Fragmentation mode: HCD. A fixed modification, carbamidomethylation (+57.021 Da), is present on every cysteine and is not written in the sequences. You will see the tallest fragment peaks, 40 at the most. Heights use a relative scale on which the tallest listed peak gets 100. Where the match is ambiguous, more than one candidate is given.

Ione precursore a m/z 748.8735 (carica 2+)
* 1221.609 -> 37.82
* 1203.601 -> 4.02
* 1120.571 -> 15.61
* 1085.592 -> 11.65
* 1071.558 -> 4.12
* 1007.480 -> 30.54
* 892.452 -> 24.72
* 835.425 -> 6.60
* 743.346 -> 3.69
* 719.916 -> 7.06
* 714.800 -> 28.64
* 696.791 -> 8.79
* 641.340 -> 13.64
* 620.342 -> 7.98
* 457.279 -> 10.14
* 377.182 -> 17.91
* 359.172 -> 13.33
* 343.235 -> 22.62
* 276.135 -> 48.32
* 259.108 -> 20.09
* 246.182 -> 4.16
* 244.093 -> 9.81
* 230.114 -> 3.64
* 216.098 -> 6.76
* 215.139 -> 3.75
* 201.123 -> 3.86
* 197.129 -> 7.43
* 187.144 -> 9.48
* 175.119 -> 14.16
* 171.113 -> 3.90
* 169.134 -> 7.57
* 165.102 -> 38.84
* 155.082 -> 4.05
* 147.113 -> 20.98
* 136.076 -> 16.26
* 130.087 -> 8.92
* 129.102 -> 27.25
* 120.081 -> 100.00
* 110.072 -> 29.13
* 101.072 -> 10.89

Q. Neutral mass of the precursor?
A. 1495.732 Da, the result of (m/z minus 1.00728) times 2.

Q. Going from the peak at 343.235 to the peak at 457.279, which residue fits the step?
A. Delta = 114.044; match: asparagine (N) (residue mass 114.043).

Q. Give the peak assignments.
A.
| m/z | ion |
|---|---|
| 147.113 | y1 +K |
| 246.182 | y2 +V |
| 343.235 | y3 +P |
| 457.279 | y4 +N |
| 620.342 | y5 +Y |
| 835.425 | y7 +SQ |
| 892.452 | y8 +G |
| 1007.480 | y9 +D |
| 1120.571 | y10 +L |
| 1221.609 | y11 +T |
| 276.135 | b2 +FQ |
| 377.182 | b3 +T |
| 129.102 | y1-H2O |
| 130.087 | y1-NH3 |
| 1203.601 | y11-H2O |
| 259.108 | b2-NH3 |
| 359.172 | b3-H2O |
| 169.134 | internal PV-CO |
| 187.144 | internal TL-CO |
| 197.129 | internal PV |
| 215.139 | internal TL |
| 216.098 | internal SQ |
| 230.114 | internal QT |
| 101.072 | immonium Q |
| 120.081 | immonium F |
| 136.076 | immonium Y |

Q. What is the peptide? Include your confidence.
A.
- FQTLDGSQYNPVK 99%

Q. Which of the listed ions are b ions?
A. b2 and b3.